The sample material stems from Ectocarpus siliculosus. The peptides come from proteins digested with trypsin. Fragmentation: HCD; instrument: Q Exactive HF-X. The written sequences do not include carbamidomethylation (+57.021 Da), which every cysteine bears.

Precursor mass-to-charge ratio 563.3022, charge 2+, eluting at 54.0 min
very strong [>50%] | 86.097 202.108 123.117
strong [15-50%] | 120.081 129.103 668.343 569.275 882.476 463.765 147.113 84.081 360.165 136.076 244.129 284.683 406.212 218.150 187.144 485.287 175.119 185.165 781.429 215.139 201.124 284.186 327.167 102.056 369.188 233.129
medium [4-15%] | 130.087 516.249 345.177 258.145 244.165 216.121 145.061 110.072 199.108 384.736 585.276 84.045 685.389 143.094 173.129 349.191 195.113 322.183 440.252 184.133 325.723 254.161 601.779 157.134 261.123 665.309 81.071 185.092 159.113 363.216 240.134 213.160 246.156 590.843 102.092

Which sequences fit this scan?
  SGVTLVYGMAK: 99%

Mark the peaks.
immonium K-NH3 (84.08), immonium L/I (86.10), y1-H2O (129.10), y1-NH3 (130.09), immonium Y (136.08), b2 (145.06), y1 (147.11), y2-NH3 (201.12), y2 (218.15), int GVT-H2O (240.13), b3 (244.13), int GVT (258.15), b4-H2O (327.17), b4 (345.18), y3 (349.19), y4 (406.21), b5-H2O (440.25), y5 (569.28), y6 (668.34), y7 (781.43), y8 (882.48)